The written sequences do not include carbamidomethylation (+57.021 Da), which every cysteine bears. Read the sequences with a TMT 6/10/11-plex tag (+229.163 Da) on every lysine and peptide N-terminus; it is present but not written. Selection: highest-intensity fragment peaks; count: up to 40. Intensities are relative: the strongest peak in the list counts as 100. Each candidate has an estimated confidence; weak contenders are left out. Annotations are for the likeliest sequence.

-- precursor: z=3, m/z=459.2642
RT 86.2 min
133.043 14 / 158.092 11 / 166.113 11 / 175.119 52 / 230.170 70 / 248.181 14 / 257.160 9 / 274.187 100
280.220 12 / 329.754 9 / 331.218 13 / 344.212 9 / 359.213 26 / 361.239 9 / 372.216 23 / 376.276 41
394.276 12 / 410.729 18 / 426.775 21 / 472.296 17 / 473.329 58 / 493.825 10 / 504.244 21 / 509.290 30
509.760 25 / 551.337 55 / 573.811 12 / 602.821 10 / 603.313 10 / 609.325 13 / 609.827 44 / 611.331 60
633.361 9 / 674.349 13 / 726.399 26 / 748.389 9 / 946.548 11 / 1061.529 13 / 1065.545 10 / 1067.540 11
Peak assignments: 133.043 is imm C(cam); 230.170 is tag ion; 331.218 is a(1); 359.213 is b(1); 372.216 is b(4) 2+; 376.276 is y(1); 472.296 is b(2); 473.329 is y(2); 509.290 is y(6) 2+; 633.361 is y(3); 726.399 is b(4)-NH3; 748.389 is y(4)
Peptide matches:
- EIRDCPK - confident
Molecular formula: C53[13C]8H104N14[15N]2O17S
Precursor error: +0.9 ppm
Cleavages seen: 6 of 6
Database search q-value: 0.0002
Protein match: Zinc finger protein 185 (ZNF185, O15231)
Position in protein: 635-641
Taxon: Homo sapiens
Observed mass: 1374.771 Da
Order not fixed by the main ion series: none

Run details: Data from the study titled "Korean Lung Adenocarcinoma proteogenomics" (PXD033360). Material from Homo sapiens was analysed. Sample details: material: lung tissue; clinical group: never-smoker lung adenocarcinoma without EGFR or ALK alteration; extract: tryptic peptides, high-pH reversed-phase fraction, global proteome; fraction: 10. Proteins were subjected to digestion with trypsin. Peptides were fragmented with HCD and the spectra were recorded on Q Exactive.